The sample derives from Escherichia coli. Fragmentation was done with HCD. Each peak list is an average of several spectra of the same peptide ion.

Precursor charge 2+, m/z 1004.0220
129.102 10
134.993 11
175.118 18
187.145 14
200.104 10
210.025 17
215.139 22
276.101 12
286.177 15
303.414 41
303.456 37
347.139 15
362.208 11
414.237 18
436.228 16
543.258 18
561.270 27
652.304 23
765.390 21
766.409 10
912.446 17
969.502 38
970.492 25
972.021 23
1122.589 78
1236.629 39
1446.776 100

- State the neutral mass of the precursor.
  2006.029 Da; that is (m/z − 1.00728) times 2.

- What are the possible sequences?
  1. TLAQM(ox)PINPLFITDFNR, probability 0.99

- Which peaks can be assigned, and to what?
  y1 = 175.118, a2 = 187.145, int(AQ) = 200.104, b2 = 215.139, int(QM(ox)) = 276.101, b3 = 286.177, int(AQM(ox)) = 347.139, int(FIT) = 362.208, b4 = 414.237, y3 = 436.228, b5-H2O = 543.258, b5 = 561.270, y5 = 652.304, y6 = 765.390, y7 = 912.446, parent-CH4SO^2+ = 972.021, y9 = 1122.589, y10 = 1236.629, y12 = 1446.776

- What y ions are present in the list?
  y1, y3, y5, y6, y7, y9, y10 and y12.

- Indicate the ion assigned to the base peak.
  The peak at m/z 1446.776 is y12: the last 12 residues (PINPLFITDFNR), charge 1+.